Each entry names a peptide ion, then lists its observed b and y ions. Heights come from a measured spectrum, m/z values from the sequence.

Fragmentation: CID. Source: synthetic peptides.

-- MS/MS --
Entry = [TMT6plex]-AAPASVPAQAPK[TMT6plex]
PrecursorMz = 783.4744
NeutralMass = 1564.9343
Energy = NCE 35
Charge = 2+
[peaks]
mass:301.207 | I:21 | label:b1
mass:372.244 | I:45 | label:b2
mass:376.276 | I:23 | label:y1
mass:473.328 | I:100 | label:y2
mass:540.334 | I:5 | label:b4
mass:544.366 | I:23 | label:y3
mass:597.856 | I:2 | label:y10^2+
mass:627.366 | I:13 | label:b5
mass:633.374 | I:4 | label:y11^2+
mass:672.424 | I:7 | label:y4
mass:726.435 | I:43 | label:b6
mass:743.461 | I:3 | label:y5
mass:823.488 | I:3 | label:b7
mass:840.514 | I:68 | label:y6
mass:894.525 | I:4 | label:b8
mass:939.582 | I:5 | label:y7
mass:1022.583 | I:19 | label:b9
mass:1026.615 | I:7 | label:y8
mass:1093.620 | I:44 | label:b10
mass:1097.652 | I:2 | label:y9
mass:1190.673 | I:3 | label:b11
mass:1194.704 | I:16 | label:y10
mass:1265.741 | I:10 | label:y11

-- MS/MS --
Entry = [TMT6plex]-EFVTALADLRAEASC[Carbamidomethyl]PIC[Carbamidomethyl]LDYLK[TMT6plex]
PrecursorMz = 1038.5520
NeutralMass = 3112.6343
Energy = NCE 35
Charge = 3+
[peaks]
mass:359.213 | I:3 | label:b1
mass:376.276 | I:9 | label:y1
mass:489.360 | I:3 | label:y2
mass:506.281 | I:3 | label:b2
mass:605.350 | I:3 | label:b3
mass:652.423 | I:15 | label:y3
mass:705.870 | I:2 | label:y9^2+
mass:706.397 | I:4 | label:b4
mass:708.906 | I:2 | label:b11^2+
mass:749.386 | I:1 | label:y10^2+
mass:767.450 | I:4 | label:y4
mass:773.427 | I:4 | label:b12^2+
mass:777.434 | I:5 | label:b5
mass:784.904 | I:1 | label:y11^2+
mass:808.946 | I:2 | label:b13^2+
mass:849.426 | I:3 | label:y12^2+
mass:852.462 | I:2 | label:b14^2+
mass:880.534 | I:3 | label:y5
mass:884.944 | I:2 | label:y13^2+
mass:890.518 | I:5 | label:b6
mass:932.477 | I:7 | label:b15^2+
mass:961.556 | I:7 | label:b7
mass:962.995 | I:4 | label:y14^2+
mass:981.004 | I:2 | label:b16^2+
mass:1019.537 | I:100 | label:y15^2+
mass:1076.583 | I:26 | label:b8
mass:1112.569 | I:2 | label:y17^2+
mass:1117.561 | I:2 | label:b18^2+
mass:1153.649 | I:3 | label:y7
mass:1169.111 | I:1 | label:y18^2+
mass:1189.667 | I:3 | label:b9
mass:1204.629 | I:4 | label:y19^2+
mass:1231.616 | I:18 | label:b20^2+
mass:1250.702 | I:5 | label:y8
mass:1255.153 | I:7 | label:y20^2+
mass:1304.688 | I:4 | label:y21^2+
mass:1313.148 | I:2 | label:b21^2+
mass:1345.768 | I:2 | label:b10
mass:1369.690 | I:12 | label:b22^2+
mass:1378.222 | I:7 | label:y22^2+
mass:1410.732 | I:1 | label:y9
mass:1497.764 | I:1 | label:y10
mass:1568.801 | I:2 | label:y11
mass:1768.881 | I:2 | label:y13

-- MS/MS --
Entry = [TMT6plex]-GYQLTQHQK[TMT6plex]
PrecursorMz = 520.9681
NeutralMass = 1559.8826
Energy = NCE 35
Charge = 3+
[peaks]
mass:321.200 | I:38 | label:y3^2+
mass:376.276 | I:100 | label:y1
mass:385.230 | I:3 | label:y4^2+
mass:435.753 | I:14 | label:y5^2+
mass:450.255 | I:8 | label:b2
mass:492.295 | I:18 | label:y6^2+
mass:504.334 | I:89 | label:y2
mass:529.285 | I:11 | label:b7^2+
mass:556.325 | I:1 | label:y7^2+
mass:578.314 | I:26 | label:b3
mass:593.314 | I:46 | label:b8^2+
mass:637.856 | I:7 | label:y8^2+
mass:641.393 | I:46 | label:y3
mass:691.398 | I:26 | label:b4
mass:769.452 | I:6 | label:y4
mass:792.445 | I:19 | label:b5
mass:870.500 | I:3 | label:y5
mass:920.504 | I:33 | label:b6
mass:1057.563 | I:1 | label:b7

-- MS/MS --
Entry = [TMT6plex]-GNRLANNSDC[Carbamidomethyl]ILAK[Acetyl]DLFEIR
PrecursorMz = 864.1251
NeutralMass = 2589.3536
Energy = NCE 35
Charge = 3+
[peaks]
mass:288.203 | I:12 | label:y2
mass:339.203 | I:1 | label:y5^2+
mass:401.235 | I:5 | label:b2
mass:417.246 | I:6 | label:y3
mass:428.254 | I:1 | label:b6^2+
mass:485.275 | I:2 | label:b7^2+
mass:517.287 | I:3 | label:y8^2+
mass:528.791 | I:5 | label:b8^2+
mass:557.336 | I:2 | label:b3
mass:564.314 | I:3 | label:y4
mass:586.305 | I:100 | label:b9^2+
mass:666.320 | I:24 | label:b10^2+
mass:670.420 | I:2 | label:b4
mass:677.398 | I:76 | label:y5
mass:710.387 | I:6 | label:y11^2+
mass:722.862 | I:17 | label:b11^2+
mass:741.457 | I:2 | label:b5
mass:779.404 | I:37 | label:b12^2+
mass:792.425 | I:28 | label:y6
mass:811.416 | I:6 | label:y13^2+
mass:814.922 | I:30 | label:b13^2+
mass:855.500 | I:17 | label:b6
mass:899.975 | I:12 | label:b14^2+
mass:925.459 | I:2 | label:y15^2+
mass:957.489 | I:90 | label:b15^2+
mass:960.978 | I:2 | label:y16^2+
mass:962.531 | I:17 | label:y7
mass:969.543 | I:3 | label:b7
mass:1014.031 | I:20 | label:b16^2+
mass:1017.520 | I:2 | label:y17^2+
mass:1033.568 | I:25 | label:y8
mass:1087.565 | I:16 | label:b17^2+
mass:1095.570 | I:5 | label:y18^2+
mass:1146.652 | I:20 | label:y9
mass:1152.592 | I:28 | label:y19^2+
mass:1171.602 | I:4 | label:b9
mass:1208.628 | I:4 | label:b19^2+
mass:1259.736 | I:3 | label:y10
mass:1419.766 | I:18 | label:y11
mass:1557.801 | I:5 | label:b12
mass:1628.838 | I:2 | label:b13

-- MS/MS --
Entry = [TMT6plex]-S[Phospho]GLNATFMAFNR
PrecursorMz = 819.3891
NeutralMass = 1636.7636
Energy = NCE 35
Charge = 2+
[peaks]
mass:289.162 | I:11 | label:y2
mass:393.192 | I:3 | label:y6^2+
mass:397.169 | I:37 | label:b1
mass:436.230 | I:21 | label:y3
mass:443.716 | I:7 | label:y7^2+
mass:454.190 | I:4 | label:b2
mass:479.234 | I:3 | label:y8^2+
mass:507.267 | I:35 | label:y4
mass:567.274 | I:28 | label:b3
mass:592.798 | I:3 | label:y10^2+
mass:621.308 | I:4 | label:y11^2+
mass:638.308 | I:38 | label:y5
mass:681.317 | I:37 | label:b4
mass:752.354 | I:76 | label:b5
mass:785.376 | I:100 | label:y6
mass:853.402 | I:13 | label:b6
mass:886.424 | I:58 | label:y7
mass:957.461 | I:52 | label:y8
mass:1000.470 | I:13 | label:b7
mass:1071.504 | I:59 | label:y9
mass:1131.511 | I:21 | label:b8
mass:1184.588 | I:14 | label:y10
mass:1202.548 | I:24 | label:b9
mass:1241.609 | I:97 | label:y11
mass:1349.616 | I:13 | label:b10
mass:1463.659 | I:11 | label:b11

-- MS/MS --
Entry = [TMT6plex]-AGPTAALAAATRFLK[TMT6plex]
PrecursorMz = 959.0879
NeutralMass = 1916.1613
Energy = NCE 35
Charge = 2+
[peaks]
mass:301.207 | I:19 | label:b1
mass:358.229 | I:22 | label:b2
mass:376.276 | I:46 | label:y1
mass:455.282 | I:4 | label:b3
mass:489.360 | I:16 | label:y2
mass:518.329 | I:2 | label:y7^2+
mass:553.848 | I:3 | label:y8^2+
mass:556.329 | I:26 | label:b4
mass:610.390 | I:7 | label:y9^2+
mass:627.366 | I:57 | label:b5
mass:636.428 | I:28 | label:y3
mass:641.377 | I:28 | label:b12^2+
mass:645.908 | I:6 | label:y10^2+
mass:681.427 | I:8 | label:y11^2+
mass:698.403 | I:78 | label:b6
mass:714.912 | I:21 | label:b13^2+
mass:771.454 | I:96 | label:b14^2+
mass:780.477 | I:57 | label:y13^2+
mass:792.529 | I:24 | label:y4
mass:808.988 | I:74 | label:y14^2+
mass:811.488 | I:72 | label:b7
mass:882.525 | I:100 | label:b8
mass:893.577 | I:27 | label:y5
mass:964.614 | I:20 | label:y6
mass:1024.599 | I:23 | label:b10
mass:1035.651 | I:58 | label:y7
mass:1106.688 | I:80 | label:y8
mass:1125.646 | I:11 | label:b11
mass:1219.772 | I:62 | label:y9
mass:1281.748 | I:12 | label:b12
mass:1290.810 | I:69 | label:y10
mass:1361.847 | I:27 | label:y11
mass:1428.816 | I:9 | label:b13
mass:1462.894 | I:10 | label:y12
mass:1541.900 | I:25 | label:b14
mass:1559.947 | I:51 | label:y13
mass:1616.969 | I:59 | label:y14

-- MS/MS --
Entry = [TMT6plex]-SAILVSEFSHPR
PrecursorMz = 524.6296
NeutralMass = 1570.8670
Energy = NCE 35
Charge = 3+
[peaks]
mass:175.119 | I:6 | label:y1
mass:205.119 | I:3 | label:y3^2+
mass:248.635 | I:12 | label:y4^2+
mass:272.172 | I:31 | label:y2
mass:317.202 | I:1 | label:b1
mass:322.169 | I:13 | label:y5^2+
mass:386.690 | I:6 | label:y6^2+
mass:388.239 | I:4 | label:b2
mass:409.231 | I:20 | label:y3
mass:430.206 | I:27 | label:y7^2+
mass:479.741 | I:14 | label:y8^2+
mass:496.263 | I:58 | label:y4
mass:501.323 | I:40 | label:b3
mass:536.283 | I:4 | label:y9^2+
mass:592.825 | I:7 | label:y10^2+
mass:614.407 | I:100 | label:b4
mass:628.343 | I:7 | label:y11^2+
mass:643.331 | I:52 | label:y5
mass:650.859 | I:14 | label:b10^2+
mass:699.385 | I:7 | label:b11^2+
mass:713.476 | I:39 | label:b5
mass:772.374 | I:22 | label:y6
mass:800.508 | I:9 | label:b6
mass:859.406 | I:44 | label:y7
mass:929.551 | I:12 | label:b7
mass:958.474 | I:6 | label:y8
mass:1076.619 | I:2 | label:b8
mass:1163.651 | I:4 | label:b9

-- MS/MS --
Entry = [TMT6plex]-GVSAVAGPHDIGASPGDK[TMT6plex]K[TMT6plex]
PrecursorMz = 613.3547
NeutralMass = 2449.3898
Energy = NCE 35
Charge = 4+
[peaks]
mass:287.192 | I:1 | label:b1
mass:367.270 | I:80 | label:y2^2+
mass:376.276 | I:10 | label:y1
mass:386.260 | I:4 | label:b2
mass:387.573 | I:1 | label:y7^3+
mass:424.784 | I:2 | label:y3^2+
mass:444.275 | I:2 | label:y9^3+
mass:453.295 | I:3 | label:y4^2+
mass:473.292 | I:6 | label:b3
mass:482.617 | I:2 | label:y10^3+
mass:501.821 | I:55 | label:y5^2+
mass:503.288 | I:26 | label:b9^2+
mass:528.303 | I:18 | label:y11^3+
mass:544.329 | I:17 | label:b4
mass:545.337 | I:31 | label:y6^2+
mass:560.801 | I:100 | label:b10^2+
mass:579.661 | I:11 | label:y13^3+
mass:580.856 | I:21 | label:y7^2+
mass:603.340 | I:29 | label:y14^3+
mass:617.343 | I:8 | label:b11^2+
mass:643.398 | I:20 | label:b5
mass:645.854 | I:16 | label:b12^2+
mass:660.042 | I:4 | label:y16^3+
mass:665.908 | I:38 | label:y9^2+
mass:681.372 | I:18 | label:b13^2+
mass:689.053 | I:4 | label:y17^3+
mass:692.381 | I:2 | label:b18^3+
mass:714.435 | I:31 | label:b6
mass:722.076 | I:4 | label:y18^3+
mass:723.422 | I:49 | label:y10^2+
mass:724.888 | I:14 | label:b14^2+
mass:733.534 | I:7 | label:y2
mass:771.456 | I:34 | label:b7
mass:773.415 | I:4 | label:b15^2+
mass:791.951 | I:19 | label:y11^2+
mass:801.925 | I:2 | label:b16^2+
mass:840.478 | I:14 | label:y12^2+
mass:848.561 | I:2 | label:y3
mass:859.439 | I:17 | label:b17^2+
mass:868.509 | I:5 | label:b8
mass:904.507 | I:3 | label:y14^2+
mass:905.582 | I:3 | label:y4
mass:1002.635 | I:3 | label:y5
mass:1005.568 | I:1 | label:b9

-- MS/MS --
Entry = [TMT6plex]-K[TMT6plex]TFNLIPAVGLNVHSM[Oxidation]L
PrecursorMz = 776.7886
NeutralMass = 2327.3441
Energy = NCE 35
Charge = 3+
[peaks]
mass:344.742 | I:1 | label:b2^2+
mass:366.169 | I:2 | label:y3
mass:418.276 | I:3 | label:b3^2+
mass:475.297 | I:20 | label:b4^2+
mass:503.228 | I:8 | label:y4
mass:531.839 | I:62 | label:b5^2+
mass:577.305 | I:10 | label:y11^2+
mass:587.428 | I:6 | label:b1
mass:588.381 | I:100 | label:b6^2+
mass:602.297 | I:3 | label:y5
mass:633.847 | I:5 | label:y12^2+
mass:636.908 | I:3 | label:b7^2+
mass:672.426 | I:10 | label:b8^2+
mass:688.476 | I:2 | label:b2
mass:690.389 | I:2 | label:y13^2+
mass:716.340 | I:4 | label:y6
mass:721.960 | I:13 | label:b9^2+
mass:747.411 | I:2 | label:y14^2+
mass:750.471 | I:17 | label:b10^2+
mass:807.013 | I:7 | label:b11^2+
mass:829.424 | I:2 | label:y7
mass:835.544 | I:1 | label:b3
mass:864.035 | I:19 | label:b12^2+
mass:886.445 | I:11 | label:y8
mass:913.569 | I:22 | label:b13^2+
mass:949.587 | I:2 | label:b4
mass:982.098 | I:5 | label:b14^2+
mass:985.514 | I:6 | label:y9
mass:1025.614 | I:1 | label:b15^2+
mass:1056.551 | I:3 | label:y10
mass:1062.671 | I:5 | label:b5
mass:1099.132 | I:2 | label:b16^2+
mass:1153.603 | I:52 | label:y11
mass:1175.755 | I:26 | label:b6
mass:1266.688 | I:2 | label:y12

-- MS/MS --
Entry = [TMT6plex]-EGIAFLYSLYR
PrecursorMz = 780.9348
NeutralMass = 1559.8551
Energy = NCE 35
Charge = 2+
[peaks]
mass:338.182 | I:5 | label:y2
mass:359.213 | I:41 | label:b1
mass:407.727 | I:1 | label:y6^2+
mass:416.234 | I:39 | label:b2
mass:451.266 | I:6 | label:y3
mass:481.261 | I:1 | label:y7^2+
mass:516.779 | I:2 | label:y8^2+
mass:529.318 | I:62 | label:b3
mass:538.298 | I:17 | label:y4
mass:573.321 | I:3 | label:y9^2+
mass:600.355 | I:62 | label:b4
mass:601.832 | I:11 | label:y10^2+
mass:701.362 | I:41 | label:y5
mass:747.424 | I:82 | label:b5
mass:814.446 | I:29 | label:y6
mass:860.508 | I:75 | label:b6
mass:961.514 | I:50 | label:y7
mass:1023.571 | I:38 | label:b7
mass:1032.551 | I:100 | label:y8
mass:1110.603 | I:32 | label:b8
mass:1145.635 | I:14 | label:y9
mass:1202.657 | I:89 | label:y10
mass:1223.687 | I:20 | label:b9
mass:1386.751 | I:28 | label:b10

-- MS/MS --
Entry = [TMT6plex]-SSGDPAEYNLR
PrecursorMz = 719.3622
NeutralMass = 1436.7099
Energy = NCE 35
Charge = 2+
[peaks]
mass:288.203 | I:1 | label:y2
mass:317.202 | I:2 | label:b1
mass:404.234 | I:1 | label:b2
mass:461.256 | I:1 | label:b3
mass:565.309 | I:10 | label:y4
mass:576.283 | I:96 | label:b4
mass:694.352 | I:3 | label:y5
mass:744.373 | I:2 | label:b6
mass:862.442 | I:100 | label:y7
mass:873.415 | I:10 | label:b7
mass:1034.490 | I:1 | label:y9
mass:1036.479 | I:2 | label:b8
mass:1121.522 | I:2 | label:y10
mass:1150.521 | I:3 | label:b9
mass:1263.605 | I:4 | label:b10